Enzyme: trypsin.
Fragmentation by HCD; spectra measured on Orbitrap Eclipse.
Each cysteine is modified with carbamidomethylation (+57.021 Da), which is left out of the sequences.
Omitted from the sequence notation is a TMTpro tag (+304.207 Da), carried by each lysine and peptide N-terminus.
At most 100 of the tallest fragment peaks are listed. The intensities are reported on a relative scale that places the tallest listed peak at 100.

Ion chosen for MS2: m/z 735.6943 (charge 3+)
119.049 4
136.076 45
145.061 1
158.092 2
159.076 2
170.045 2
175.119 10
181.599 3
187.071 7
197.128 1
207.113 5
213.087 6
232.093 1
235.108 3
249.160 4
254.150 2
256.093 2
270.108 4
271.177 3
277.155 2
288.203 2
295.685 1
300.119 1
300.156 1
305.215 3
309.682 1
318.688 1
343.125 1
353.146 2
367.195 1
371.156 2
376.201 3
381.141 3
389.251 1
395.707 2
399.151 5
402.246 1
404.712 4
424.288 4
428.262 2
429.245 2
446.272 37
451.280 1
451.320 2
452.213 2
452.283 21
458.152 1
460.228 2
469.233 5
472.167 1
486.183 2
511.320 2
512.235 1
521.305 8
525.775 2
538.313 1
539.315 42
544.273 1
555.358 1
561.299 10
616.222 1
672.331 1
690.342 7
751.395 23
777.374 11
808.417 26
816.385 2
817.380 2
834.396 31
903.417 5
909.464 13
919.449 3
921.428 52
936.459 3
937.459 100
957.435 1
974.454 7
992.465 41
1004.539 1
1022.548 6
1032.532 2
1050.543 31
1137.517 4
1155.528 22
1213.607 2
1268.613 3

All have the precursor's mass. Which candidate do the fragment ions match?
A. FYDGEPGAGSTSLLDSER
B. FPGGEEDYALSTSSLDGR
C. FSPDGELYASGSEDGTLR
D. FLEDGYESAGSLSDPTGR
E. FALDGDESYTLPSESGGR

C, which is FSPDGELYASGSEDGTLR. The matched b and y ions number 2 for A, 2 for B, 19 for C, 2 for D and 3 for E.

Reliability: secure, 99%
Marked peaks:
immonium Y	136.076
internal SG	145.061
y1-17	158.092
internal AS	159.076
y1	175.119
internal GE	187.071
internal YA-28	207.113
internal PD	213.087
internal SGS	232.093
internal YA	235.108
internal LY-28	249.160
internal PDG	270.108
y2-17	271.177
internal LY	277.155
y2	288.203
internal SPD	300.119
internal GEL	300.156
intact tag	305.215
y3	389.251
internal PDGE	399.151
a1	424.288
y4-18	428.262
y4-17	429.245
y4	446.272
y9-18(2+)	452.213
b1	452.283
a2	511.320
internal PDGEL	512.235
b2-18	521.305
b2	539.315
y5-17	544.273
y5	561.299
y6-18	672.331
y6	690.342
b4	751.395
y7	777.374
b5	808.417
y8-18	816.385
y8	834.396
y9-18	903.417
a6	909.464
b6-18	919.449
y9	921.428
b6	937.459
y10-18	974.454
y10	992.465
a7	1022.548
b7-18	1032.532
b7	1050.543
y11-18	1137.517
y11	1155.528
b8	1213.607
y12	1268.613